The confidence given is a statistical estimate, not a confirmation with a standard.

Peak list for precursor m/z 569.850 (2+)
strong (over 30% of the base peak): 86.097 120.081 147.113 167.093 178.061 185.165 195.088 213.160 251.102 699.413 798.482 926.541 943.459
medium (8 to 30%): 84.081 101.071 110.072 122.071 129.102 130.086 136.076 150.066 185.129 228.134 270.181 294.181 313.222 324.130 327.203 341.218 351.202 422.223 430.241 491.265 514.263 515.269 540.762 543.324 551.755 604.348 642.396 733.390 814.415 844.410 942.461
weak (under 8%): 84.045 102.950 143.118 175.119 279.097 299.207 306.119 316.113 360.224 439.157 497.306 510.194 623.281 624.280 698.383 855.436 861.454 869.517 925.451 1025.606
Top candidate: IVGAVGVIGPTR - 0.99
PTMs: none
Molecular formula: C51H91N15O14
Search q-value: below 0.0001
Protein match: Heat-inducible transcription repressor HrcA (hrcA, A1AXY2)
Species: Paracoccus denitrificans
Neutral mass: 1137.685 Da
Residues whose order the peaks leave open: G9-T11
Matched peaks: imm L/I (86.097), y1 (175.119), a2 (185.165), b2 (213.160), internal-VGA (228.134), b3 (270.181), a4 (313.222), internal-VGAV (327.203), b4 (341.218), y4 (430.241), b6 (497.306), y5 (543.324), y6 (642.396), y7 (699.413), y8 (798.482), y9 (869.517), y10 (926.541), y11 (1025.606)
Likely co-fragmented peptide: DYQELMNVK, 2+, precursor 570.27. Ions: y1 (147.113), b2 (279.097), y3 (360.224), y4 (491.265), y5 (604.348), y6 (733.390), y7 (861.454)

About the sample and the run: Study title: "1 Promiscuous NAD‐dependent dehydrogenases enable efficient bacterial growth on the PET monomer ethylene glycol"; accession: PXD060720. The sample was taken from Paracoccus denitrificans SD1. Digested with trypsin. Mass spectrometer Orbitrap Exploris 480, fragmentation HCD.